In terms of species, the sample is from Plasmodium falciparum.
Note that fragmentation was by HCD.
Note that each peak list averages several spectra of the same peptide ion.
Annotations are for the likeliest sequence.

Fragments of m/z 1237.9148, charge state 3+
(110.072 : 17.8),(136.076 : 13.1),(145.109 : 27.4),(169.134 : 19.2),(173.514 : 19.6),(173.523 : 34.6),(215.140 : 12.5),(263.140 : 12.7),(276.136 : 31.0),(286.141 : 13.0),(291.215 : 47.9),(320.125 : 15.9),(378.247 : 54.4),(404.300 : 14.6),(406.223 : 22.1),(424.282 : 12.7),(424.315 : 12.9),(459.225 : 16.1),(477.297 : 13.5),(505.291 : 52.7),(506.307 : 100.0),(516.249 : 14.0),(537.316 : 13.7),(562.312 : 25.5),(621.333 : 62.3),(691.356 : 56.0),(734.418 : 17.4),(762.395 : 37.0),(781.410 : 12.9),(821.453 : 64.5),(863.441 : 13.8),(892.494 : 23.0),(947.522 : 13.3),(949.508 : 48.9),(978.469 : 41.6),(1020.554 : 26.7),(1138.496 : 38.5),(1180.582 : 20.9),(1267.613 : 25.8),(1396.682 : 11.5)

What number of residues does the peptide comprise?
32 residues in total.

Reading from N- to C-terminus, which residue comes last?
Lysine, symbol K.

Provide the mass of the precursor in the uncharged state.
3710.723 Da. Working: subtract the proton mass 1.00728 from the m/z, then multiply by 3.

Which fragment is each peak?
145.109 [whole tag], 276.136 [internal FQ], 286.141 [internal VGE], 291.215 [y1], 320.125 [internal FDG], 378.247 [y2], 406.223 [b2], 459.225 [internal PVFD], 477.297 [a3], 505.291 [b3], 506.307 [y4], 516.249 [internal PVFDG], 562.312 [b4], 621.333 [y5], 691.356 [b5], 734.418 [y6], 762.395 [b6], 821.453 [y7], 863.441 [b7], 892.494 [y8], 949.508 [y9], 978.469 [b8], 1020.554 [y10], 1138.496 [b9], 1180.582 [y11], 1267.613 [y12]

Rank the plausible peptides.
(+144.10)-FNVGEATDC(+57.02)PVFDGLFQFQQSC(+57.02)AGASIDGASK(+144.10) (0.99)

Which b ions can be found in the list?
b2, b3, b4, b5, b6, b7, b8 and b9.

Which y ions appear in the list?
y1, y2, y4, y5, y6, y7, y8, y9, y10, y11 and y12.

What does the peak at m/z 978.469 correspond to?
Identity of m/z 978.469: b8 - the first 8 residues (FNVGEATD), charge 1+.